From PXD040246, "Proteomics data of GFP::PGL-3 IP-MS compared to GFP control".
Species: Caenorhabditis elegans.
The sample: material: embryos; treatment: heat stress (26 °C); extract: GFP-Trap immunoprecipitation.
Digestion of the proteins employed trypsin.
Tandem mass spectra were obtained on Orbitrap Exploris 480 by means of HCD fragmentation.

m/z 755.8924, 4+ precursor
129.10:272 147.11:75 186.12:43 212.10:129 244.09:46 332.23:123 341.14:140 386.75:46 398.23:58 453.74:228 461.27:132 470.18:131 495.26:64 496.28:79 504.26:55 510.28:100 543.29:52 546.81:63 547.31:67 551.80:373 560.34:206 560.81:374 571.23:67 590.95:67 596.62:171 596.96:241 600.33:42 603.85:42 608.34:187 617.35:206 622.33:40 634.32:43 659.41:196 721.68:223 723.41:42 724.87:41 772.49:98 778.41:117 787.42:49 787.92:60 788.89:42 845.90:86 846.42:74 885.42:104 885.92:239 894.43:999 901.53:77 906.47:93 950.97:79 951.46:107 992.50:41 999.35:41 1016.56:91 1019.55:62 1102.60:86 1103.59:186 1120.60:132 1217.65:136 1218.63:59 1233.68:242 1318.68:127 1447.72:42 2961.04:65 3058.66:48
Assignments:
894.43 y16++
560.81 b10++
551.80 b10-H2O++
129.10 y1-H2O+
1233.68 b11+
596.96 y16+++ iso1
885.92 y16-NH3++
453.74 b8++
560.34 y5+
617.35 b11++
659.41 y6+
608.34 b11-H2O++
1103.59 y10+
596.62 y16+++
341.14 internal PNE
1217.65 y11+
461.27 y4+
1120.60 b10+
470.18 internal PNEE
212.10 internal PN
1318.68 y12+
332.23 y3+
778.41 b7+
951.46 y17++ iso1
885.42 y16-H2O++
510.28 b9++
772.49 y7+
906.47 b8+
1016.56 y9+
845.90 y15++
1102.60 b10-H2O+
950.97 y17++
901.53 y8+
147.11 y1+
571.23 internal PNEET
1019.55 b9+
787.92 b14++ iso1
543.29 y10-H2O++
787.42 b14++
244.09 internal DQ
386.75 y7++
634.32 y17+++
186.12 internal GK
788.89 y14++
1447.72 y13+
992.50 y18-H2O++
622.33 b5+
Match: IKDQHGVQITIPNEETNSDEIVVEGKK
ID confidence: 0.99
Modified residues: none
Formula: C129H214N36O47
Share of listed intensity explained: 86%
Cleavages seen: 20 of 26
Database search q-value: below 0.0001
Organism: Caenorhabditis elegans
Observed mass: 3019.540 Da
Order taken from the database: I1-H5, G6-V7, G25-K26